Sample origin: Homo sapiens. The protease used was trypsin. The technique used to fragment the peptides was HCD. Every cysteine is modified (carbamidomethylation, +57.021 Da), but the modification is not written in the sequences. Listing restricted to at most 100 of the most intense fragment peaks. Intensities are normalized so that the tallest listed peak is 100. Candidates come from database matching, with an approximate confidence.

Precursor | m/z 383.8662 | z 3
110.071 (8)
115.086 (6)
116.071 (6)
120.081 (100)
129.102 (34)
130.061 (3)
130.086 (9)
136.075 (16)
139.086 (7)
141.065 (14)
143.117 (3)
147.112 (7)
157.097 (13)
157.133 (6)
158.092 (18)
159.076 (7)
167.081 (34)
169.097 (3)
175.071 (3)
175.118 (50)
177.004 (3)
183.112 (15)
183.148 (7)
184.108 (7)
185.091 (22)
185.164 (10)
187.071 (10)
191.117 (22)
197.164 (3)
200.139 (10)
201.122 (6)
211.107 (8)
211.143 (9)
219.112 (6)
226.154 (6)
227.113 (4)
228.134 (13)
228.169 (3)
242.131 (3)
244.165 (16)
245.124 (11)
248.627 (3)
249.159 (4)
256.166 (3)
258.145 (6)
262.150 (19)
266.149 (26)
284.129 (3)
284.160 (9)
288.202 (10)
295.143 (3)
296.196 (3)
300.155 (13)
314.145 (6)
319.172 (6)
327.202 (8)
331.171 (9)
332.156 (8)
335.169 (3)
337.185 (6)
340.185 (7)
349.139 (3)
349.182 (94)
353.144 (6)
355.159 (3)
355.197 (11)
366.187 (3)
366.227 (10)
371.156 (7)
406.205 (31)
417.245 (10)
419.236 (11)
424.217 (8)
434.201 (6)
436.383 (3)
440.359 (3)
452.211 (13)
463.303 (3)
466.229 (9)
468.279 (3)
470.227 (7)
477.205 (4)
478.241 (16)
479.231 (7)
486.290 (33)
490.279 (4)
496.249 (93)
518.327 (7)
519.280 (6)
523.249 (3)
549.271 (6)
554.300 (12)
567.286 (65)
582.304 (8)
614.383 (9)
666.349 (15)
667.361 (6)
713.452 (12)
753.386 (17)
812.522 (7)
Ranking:
1) ADIPSVAFSSR (prob. 0.99)
Molecular formula: C50H80N14O17
Calculated monoisotopic mass: 1148.5826 Da
Mass error: -5.1 ppm
Share of listed intensity explained: 58%
Bond coverage: 9 of 10
From protein: DDB1- and CUL4-associated factor 4 (DCAF4, Q8WV16)
Location: 461-471
Species: Homo sapiens
Residues whose order the peaks leave open: A1-D2
Ions assigned:
120.081,imm. F
349.182,y3
496.249,y4
567.286,y5
175.118,y1
167.081,int(PS-H2O)
266.149,int(PSV-H2O)
185.091,int(PS)
191.117,int(AF-CO)
262.150,y2
158.092,y1-NH3
753.386,y7
478.241,y4-H2O
666.349,y6
300.155,b3
157.097,int(PS-CO)
245.124,y2-NH3
355.197,int(PSVA)
187.071,b2
284.160,int(PSV)
211.143,int(IP)
331.171,y3-H2O
466.229,b5-H2O
332.156,y3-NH3
183.148,int(IP-CO)
159.076,a2
219.112,int(AF)
549.271,y5-H2O
258.145,int(SVA)
248.627,y4²⁺
175.071,int(SS)